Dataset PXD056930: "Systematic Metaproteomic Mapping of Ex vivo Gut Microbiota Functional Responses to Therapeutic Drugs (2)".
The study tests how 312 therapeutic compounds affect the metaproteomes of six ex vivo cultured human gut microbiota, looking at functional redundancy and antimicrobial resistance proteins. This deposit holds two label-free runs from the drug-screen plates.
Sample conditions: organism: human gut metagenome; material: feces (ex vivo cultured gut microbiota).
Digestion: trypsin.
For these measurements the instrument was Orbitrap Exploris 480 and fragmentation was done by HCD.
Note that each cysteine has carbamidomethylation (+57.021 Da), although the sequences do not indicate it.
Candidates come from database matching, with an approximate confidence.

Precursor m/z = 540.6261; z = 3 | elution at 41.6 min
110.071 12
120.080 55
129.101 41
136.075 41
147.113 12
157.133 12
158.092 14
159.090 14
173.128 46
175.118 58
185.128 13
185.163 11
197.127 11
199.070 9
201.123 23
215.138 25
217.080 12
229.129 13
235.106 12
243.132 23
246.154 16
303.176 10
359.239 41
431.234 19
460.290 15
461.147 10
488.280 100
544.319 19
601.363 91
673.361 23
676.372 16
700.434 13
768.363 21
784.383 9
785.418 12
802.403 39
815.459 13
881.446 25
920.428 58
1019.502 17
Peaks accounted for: 120.08 -> imm. F; 157.13 -> internal-AI-CO; 158.09 -> y(1)-NH3; 175.12 -> y(1); 185.13 -> internal-AI; 197.13 -> internal-IT-H2O; 199.07 -> internal-TD-H2O; 215.14 -> internal-IT; 217.08 -> internal-TD; 229.13 -> y(2)-NH3; 243.13 -> internal-IE; 246.15 -> y(2); 359.24 -> y(3); 460.29 -> b(4); 461.15 -> internal-TDED; 488.28 -> y(4); 601.36 -> y(5); 676.37 -> b(6); 700.43 -> y(6); 815.46 -> y(7); 920.43 -> b(8); 1019.50 -> b(9)
Candidate peptides: {"KFAITDEDVIELAR": "high"}
Modified residues: none
Calculated mass: 1618.8566 Da
Error: -0.1 ppm
Backbone bonds with an ion: 9 of 13
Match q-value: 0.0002
Order taken from the database: K1-I4, T5-D6
Further peaks fit a co-eluting peptide: QMDSELIEELQQR/3 at m/z 540.26, with 303.18 -> y(2); 431.23 -> y(3); 544.32 -> y(4); 673.36 -> y(5); 802.40 -> y(6)